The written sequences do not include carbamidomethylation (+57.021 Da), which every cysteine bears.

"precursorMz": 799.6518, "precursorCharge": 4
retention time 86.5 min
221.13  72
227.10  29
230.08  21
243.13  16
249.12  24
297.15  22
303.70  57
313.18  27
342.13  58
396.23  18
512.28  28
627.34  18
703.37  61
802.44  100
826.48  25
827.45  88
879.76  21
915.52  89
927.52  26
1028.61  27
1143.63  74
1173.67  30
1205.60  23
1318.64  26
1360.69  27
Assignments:
313.18  b3
396.23  b4-H2O
512.28  y4
827.45  y7
1360.69  y12
Match: VNVTFPEDYQSADLAGKDATFVTTIHEVK
How sure: low, 60%
Neutral mass: 3194.578 Da

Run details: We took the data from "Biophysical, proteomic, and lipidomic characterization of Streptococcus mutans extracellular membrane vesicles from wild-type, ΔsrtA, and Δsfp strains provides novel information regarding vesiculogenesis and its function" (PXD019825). The sample under study is from Streptococcus mutans serotype C. Sample details: material: cytoplasmic membrane; medium: Terleckyj defined medium; genotype: srtA deletion. The protease here was trypsin. The instrument used was Q Exactive HF.